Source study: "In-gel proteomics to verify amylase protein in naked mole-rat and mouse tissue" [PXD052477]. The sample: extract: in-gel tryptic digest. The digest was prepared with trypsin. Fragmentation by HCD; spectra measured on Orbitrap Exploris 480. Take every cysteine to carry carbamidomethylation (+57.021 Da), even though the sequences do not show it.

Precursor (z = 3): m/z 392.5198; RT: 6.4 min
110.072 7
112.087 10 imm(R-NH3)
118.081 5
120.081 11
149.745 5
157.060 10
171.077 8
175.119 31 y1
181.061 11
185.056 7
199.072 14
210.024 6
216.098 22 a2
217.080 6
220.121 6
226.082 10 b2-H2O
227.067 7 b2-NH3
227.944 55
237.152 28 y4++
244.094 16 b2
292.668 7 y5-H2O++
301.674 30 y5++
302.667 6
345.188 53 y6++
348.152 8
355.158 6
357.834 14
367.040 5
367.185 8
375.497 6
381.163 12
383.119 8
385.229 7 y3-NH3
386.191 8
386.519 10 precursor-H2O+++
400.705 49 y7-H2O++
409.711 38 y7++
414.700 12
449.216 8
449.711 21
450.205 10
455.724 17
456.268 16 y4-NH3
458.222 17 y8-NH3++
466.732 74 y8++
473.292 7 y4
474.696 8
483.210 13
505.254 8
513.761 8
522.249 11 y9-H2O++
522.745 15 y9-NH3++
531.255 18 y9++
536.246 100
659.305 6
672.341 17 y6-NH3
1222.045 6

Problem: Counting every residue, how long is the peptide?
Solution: 10 amino acid residues.

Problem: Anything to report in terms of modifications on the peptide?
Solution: None.

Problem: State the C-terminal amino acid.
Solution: Arginine, written R.

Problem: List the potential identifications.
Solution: NENESEAARR
Confidence: firm

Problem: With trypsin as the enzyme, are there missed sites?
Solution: n = 1; after R9.

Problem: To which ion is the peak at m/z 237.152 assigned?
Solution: Identity of m/z 237.152: y4++ - the last 4 residues (AARR), charge 2+.